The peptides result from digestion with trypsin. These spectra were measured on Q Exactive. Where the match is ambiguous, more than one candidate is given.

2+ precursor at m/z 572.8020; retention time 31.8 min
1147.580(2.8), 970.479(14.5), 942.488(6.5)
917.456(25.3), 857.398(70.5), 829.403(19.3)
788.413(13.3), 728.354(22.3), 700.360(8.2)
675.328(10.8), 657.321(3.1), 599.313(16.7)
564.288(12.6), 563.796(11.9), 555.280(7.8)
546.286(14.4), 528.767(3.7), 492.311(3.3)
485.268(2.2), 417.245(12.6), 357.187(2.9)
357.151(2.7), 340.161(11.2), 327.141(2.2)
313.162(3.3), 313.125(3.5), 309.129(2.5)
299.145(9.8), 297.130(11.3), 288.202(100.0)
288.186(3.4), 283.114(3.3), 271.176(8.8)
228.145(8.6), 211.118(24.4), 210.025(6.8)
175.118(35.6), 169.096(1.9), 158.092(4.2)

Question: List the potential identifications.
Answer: ARQ(deam)LEEELR, probability 0.99

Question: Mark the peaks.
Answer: 158.092 is y1-NH3, 175.118 is y1, 211.118 is b2-NH3, 228.145 is b2, 271.176 is y2-NH3, 288.202 is y2, 340.161 is b3-NH3, 357.187 is b3, 417.245 is y3, 528.767 is y8-NH3++, 546.286 is y4, 563.796 is precursor-H2O++, 564.288 is precursor-NH3++, 599.313 is b5, 657.321 is y5-H2O, 675.328 is y5, 700.360 is a6, 728.354 is b6, 788.413 is y6, 829.403 is a7, 857.398 is b7, 917.456 is y7, 942.488 is a8, 970.479 is b8